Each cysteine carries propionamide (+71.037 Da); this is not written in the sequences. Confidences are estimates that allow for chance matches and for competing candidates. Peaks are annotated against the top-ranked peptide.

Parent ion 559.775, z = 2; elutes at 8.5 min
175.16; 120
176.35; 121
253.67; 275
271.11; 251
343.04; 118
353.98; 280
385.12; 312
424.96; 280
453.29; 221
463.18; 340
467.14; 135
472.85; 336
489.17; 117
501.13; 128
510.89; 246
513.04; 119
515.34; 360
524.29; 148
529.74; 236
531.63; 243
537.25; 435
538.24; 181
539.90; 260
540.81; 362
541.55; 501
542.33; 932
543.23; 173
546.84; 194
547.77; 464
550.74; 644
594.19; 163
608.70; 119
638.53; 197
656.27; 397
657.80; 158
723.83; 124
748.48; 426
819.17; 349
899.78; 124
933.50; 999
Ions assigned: 463.18 y5; 748.48 y8; 819.17 y9; 933.50 y11; 467.14 y11(2+); 656.27 b8; 353.98 b5-17; 343.04 a5; 550.74 precursor-18(2+)
Proposed peptides:
#1 NAGGAADVSASAK 90%
Mods: none
Calculated mass: 1117.5364 Da
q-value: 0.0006
Observed mass: 1117.535 Da
Order not fixed by the main ion series: N1-A2, A6-V8, S9-K13

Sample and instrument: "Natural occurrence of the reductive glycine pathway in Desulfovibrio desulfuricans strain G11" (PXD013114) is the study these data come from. The specimen is from Desulfovibrio falkowii. Sample details: strain: G11 (DSM 7057); material: cells; medium: heterotrophic (acetate/H2/CO2/sulphate); time: late exponential phase. Digestion enzyme: trypsin. Recorded with CID fragmentation (instrument: LTQ Orbitrap). Expect fragment mass errors of up to 0.5 m/z.